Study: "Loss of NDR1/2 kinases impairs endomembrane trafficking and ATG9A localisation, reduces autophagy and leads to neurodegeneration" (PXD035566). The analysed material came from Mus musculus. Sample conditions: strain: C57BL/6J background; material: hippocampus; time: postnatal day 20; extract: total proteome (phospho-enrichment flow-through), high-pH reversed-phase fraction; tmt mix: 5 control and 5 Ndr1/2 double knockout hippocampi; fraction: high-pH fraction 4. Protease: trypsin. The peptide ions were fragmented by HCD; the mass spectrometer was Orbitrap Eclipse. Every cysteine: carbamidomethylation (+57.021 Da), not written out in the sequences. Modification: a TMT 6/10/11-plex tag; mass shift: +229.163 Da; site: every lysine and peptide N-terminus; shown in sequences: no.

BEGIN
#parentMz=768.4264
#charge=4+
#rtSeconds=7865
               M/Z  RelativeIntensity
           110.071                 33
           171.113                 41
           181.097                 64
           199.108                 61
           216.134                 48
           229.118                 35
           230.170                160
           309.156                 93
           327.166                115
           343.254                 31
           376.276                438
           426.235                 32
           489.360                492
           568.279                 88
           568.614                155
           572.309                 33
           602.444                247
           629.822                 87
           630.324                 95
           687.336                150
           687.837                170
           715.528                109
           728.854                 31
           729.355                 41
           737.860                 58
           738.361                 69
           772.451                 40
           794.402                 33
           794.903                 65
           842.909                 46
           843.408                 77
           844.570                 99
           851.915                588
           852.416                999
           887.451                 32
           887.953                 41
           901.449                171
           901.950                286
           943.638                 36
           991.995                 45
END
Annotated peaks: 376.276 = y1 +K | 489.360 = y2 +I | 602.444 = y3 +L | 715.528 = y4 +L | 844.570 = y5 +E | 943.638 = y6 +V | 343.254 = b1 +L | 772.451 = b5 | 572.309 = b8++ +FSH | 629.822 = b9++ +D | 687.336 = b10++ +D | 737.860 = b11++ +T | 794.402 = b12++ +L | 851.915 = b13++ +D | 568.279 = b13+++ | 901.449 = b14++ +V | 728.854 = b11-H2O++ | 842.909 = b13-H2O++ | 843.408 = b13-NH3++ | 991.995 = b16-NH3++ | 171.113 = internal PT-CO | 181.097 = internal PT-H2O | 199.108 = internal PT | 229.118 = internal LD | 309.156 = internal PTQ-H2O | 327.166 = internal PTQ | 426.235 = internal VPTQ | 110.071 = H immonium | 230.170 = intact tag | 568.614 = b13+++ M+1 | 630.324 = b9++ M+1 | 687.837 = b10++ M+1 | 729.355 = b11-H2O++ M+1 | 738.361 = b11++ M+1 | 852.416 = b13++ M+1 | 901.950 = b14++ M+1
Potential peptides: {"LTGRDFSHDDTLDVPTQVELLIK": 0.99}
Mods: only the fixed ones
Formula: C131[13C]8H226N32[15N]2O43
Monoisotopic mass: 3069.6752 Da
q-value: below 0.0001
Protein match: Serine/threonine-protein kinase mTOR (Mtor, Q9JLN9)
Organism: Mus musculus
Stretches of unproven order: T2-D5, F6-H8, P15-Q17